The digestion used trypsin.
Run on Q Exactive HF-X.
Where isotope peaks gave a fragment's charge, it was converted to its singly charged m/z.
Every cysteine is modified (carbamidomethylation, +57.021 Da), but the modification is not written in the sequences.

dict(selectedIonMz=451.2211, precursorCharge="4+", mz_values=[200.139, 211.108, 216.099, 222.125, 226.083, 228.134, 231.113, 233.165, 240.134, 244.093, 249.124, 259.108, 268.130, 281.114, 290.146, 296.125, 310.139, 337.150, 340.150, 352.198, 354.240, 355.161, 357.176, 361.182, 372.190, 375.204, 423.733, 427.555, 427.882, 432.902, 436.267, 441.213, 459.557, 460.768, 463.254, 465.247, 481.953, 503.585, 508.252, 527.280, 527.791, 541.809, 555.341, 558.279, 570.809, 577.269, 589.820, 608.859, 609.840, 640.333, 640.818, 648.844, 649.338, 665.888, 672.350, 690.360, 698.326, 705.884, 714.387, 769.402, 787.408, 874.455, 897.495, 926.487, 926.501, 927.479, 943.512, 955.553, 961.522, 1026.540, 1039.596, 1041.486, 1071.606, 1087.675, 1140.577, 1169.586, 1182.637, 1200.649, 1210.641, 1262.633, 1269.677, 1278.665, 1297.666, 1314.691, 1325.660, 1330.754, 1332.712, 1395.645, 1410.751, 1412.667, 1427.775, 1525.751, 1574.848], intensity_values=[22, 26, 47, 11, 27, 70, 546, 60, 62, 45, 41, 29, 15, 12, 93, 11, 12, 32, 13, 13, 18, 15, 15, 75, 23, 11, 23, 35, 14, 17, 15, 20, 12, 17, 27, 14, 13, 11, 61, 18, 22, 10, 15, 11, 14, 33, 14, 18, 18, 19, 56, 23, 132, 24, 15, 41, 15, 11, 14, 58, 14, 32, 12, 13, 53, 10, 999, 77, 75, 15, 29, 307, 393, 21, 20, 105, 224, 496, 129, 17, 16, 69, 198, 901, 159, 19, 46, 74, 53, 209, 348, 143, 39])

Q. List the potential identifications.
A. EFLNEKPRLS[+79.9663]FADR
Confidence in the match: 99%

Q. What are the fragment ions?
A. 200.139 [int LN-CO] | 216.099 [int NE-CO] | 226.083 [int NE-H2O] | 228.134 [int LN] | 244.093 [int NE] | 249.124 [a2+] | 259.108 [b2-H2O+] | 290.146 [y2+] | 357.176 [int LNE] | 361.182 [y3+] | 372.190 [b3-H2O+] | 375.204 [int FLN] | 423.733 [y7-H3PO4++] | 508.252 [y4+] | 558.279 [y13+++] | 577.269 [y5-H3PO4+] | 690.360 [y6-H3PO4+] | 698.326 [y11-NH3++] | 714.387 [y12-H3PO4++] | 943.512 [y8-H3PO4+] | 1041.486 [y8+] | 1071.606 [y9-H3PO4+] | 1169.586 [y9+] | 1200.649 [y10-H3PO4+] | 1314.691 [y11-H3PO4+] | 1395.645 [y11-NH3+] | 1412.667 [y11+] | 1427.775 [y12-H3PO4+] | 1525.751 [y12+] | 1574.848 [y13-H3PO4+]

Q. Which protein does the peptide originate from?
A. Protein kinase C theta type (PRKCQ, Q04759), residues 667 to 680.

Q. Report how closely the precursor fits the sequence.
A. Taking 451.2213 as the calculated m/z, the error equals -0.4 ppm.

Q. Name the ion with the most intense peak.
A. The identity of the m/z 943.512 peak is y8-H3PO4+: the last 8 residues (PRLSFADR), charge 1+ after loss of phosphoric acid.

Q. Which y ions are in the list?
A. y2, y3, y4, y8, y9, y11, y12 and y13.